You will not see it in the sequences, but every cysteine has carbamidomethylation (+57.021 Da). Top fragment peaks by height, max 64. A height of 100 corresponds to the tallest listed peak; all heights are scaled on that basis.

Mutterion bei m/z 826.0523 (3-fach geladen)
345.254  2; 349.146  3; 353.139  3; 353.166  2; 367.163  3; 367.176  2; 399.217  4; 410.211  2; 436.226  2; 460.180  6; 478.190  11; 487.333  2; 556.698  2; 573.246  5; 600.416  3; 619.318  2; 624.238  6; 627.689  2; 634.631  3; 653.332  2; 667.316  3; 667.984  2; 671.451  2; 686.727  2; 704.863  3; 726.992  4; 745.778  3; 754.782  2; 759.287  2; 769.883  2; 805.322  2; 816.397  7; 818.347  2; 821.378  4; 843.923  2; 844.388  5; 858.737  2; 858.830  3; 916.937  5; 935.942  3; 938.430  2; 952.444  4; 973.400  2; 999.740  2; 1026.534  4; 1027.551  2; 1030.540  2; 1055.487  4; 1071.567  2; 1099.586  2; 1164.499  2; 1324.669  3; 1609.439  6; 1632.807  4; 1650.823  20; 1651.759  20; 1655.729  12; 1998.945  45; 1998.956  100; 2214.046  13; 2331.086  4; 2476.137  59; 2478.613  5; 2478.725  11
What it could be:
#1 FDSQPAGDFAHDDSDEAALALRK	0.65
Assignments: 460.18: b4-18, 478.19: b4, 487.33: y4, 600.42: y5, 671.45: y6, 818.35: b8, 858.83: b16-18^2, 1055.49: y20-17^2, 1998.96: y19, 2214.05: y21, 2476.14: prec

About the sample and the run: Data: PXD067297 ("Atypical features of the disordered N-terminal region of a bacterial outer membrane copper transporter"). This one is from Caulobacter vibrioides NA1000. Experimental condition: strain: NA1000; medium: PYE. The sample was digested using trypsin. Note that the instrument was timsTOF Pro.